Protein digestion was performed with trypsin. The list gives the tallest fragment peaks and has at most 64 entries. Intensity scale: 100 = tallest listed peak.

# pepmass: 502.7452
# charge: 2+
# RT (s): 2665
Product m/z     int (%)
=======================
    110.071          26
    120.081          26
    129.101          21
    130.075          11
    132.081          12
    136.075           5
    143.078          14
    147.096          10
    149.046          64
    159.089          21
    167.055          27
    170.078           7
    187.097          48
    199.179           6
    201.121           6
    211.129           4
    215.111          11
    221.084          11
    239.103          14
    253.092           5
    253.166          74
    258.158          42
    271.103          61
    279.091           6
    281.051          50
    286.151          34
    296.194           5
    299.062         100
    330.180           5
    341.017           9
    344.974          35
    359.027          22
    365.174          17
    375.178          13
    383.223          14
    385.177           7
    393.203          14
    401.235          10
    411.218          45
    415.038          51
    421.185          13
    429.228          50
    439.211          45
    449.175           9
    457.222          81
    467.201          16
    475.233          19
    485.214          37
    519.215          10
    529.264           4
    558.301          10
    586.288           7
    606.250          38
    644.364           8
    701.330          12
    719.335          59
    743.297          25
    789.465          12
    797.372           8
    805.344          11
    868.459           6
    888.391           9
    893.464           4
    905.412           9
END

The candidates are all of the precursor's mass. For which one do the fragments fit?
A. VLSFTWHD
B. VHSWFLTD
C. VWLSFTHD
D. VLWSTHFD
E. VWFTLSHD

C fits best.

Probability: 99%
What each peak is: 271.10 is y2 | 719.34 is y6 | 258.16 is a2 | 606.25 is y5 | 286.15 is b2 | 120.08 is immonium F | 110.07 is immonium H | 159.09 is immonium W | 701.33 is y6-H2O | 519.22 is y4 | 905.41 is y7 | 253.09 is y2-H2O